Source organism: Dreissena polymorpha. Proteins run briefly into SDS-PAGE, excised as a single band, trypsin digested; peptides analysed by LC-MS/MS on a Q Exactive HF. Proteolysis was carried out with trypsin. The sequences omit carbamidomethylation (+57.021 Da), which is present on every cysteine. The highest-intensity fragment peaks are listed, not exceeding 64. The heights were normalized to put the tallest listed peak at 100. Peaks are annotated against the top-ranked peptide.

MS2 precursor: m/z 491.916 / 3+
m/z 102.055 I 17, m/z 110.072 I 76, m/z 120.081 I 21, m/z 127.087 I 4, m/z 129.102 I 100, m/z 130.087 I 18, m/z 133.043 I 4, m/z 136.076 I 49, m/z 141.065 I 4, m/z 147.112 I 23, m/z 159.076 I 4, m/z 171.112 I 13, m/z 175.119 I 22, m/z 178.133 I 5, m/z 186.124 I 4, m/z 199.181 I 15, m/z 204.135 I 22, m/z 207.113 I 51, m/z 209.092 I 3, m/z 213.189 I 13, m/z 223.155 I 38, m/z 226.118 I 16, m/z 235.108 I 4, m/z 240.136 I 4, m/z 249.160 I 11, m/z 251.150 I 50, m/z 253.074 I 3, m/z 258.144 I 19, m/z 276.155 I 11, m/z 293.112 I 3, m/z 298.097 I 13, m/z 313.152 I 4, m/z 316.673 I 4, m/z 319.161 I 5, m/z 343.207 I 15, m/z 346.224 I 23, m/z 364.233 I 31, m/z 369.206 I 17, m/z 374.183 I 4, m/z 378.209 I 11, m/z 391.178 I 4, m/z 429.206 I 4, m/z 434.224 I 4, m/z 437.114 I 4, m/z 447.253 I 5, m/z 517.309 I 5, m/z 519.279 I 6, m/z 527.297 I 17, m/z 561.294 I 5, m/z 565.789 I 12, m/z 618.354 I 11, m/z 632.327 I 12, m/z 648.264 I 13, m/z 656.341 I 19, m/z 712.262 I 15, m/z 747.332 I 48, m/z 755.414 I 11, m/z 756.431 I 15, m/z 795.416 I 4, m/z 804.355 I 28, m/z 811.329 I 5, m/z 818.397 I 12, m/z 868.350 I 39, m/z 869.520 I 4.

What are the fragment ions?
147.112 y1 +K | 204.135 y2 +G | 319.161 y3 +D | 447.253 y4 +K | 561.294 y5 +N | 632.327 y6 +A | 316.673 y6(2+) | 374.183 y7(2+) +D | 818.397 y8 +A | 251.150 b2 +HL | 364.233 b3 +I | 527.297 b4 +Y | 656.341 b5 +E | 129.102 y1-H2O | 130.087 y1-NH3 | 186.124 y2-H2O | 346.224 b3-H2O | 223.155 a2 | 429.206 internal DANK | 519.279 internal LIYE | 102.055 Imm-E | 110.072 Imm-H | 136.076 Imm-Y

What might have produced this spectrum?
#1 HLIYEADANKDGK 0.99

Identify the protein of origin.
Reticulocalbin-3 (DPMN_033886, A0A9D4M4L9), residues 270 to 282.

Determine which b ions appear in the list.
b2, b3, b4 and b5.

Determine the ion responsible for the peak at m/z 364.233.
m/z 364.233 is labelled b3, which refers to the first 3 residues (HLI), charge 1+.

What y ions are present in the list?
y1, y2, y3, y4, y5, y6, y7 and y8.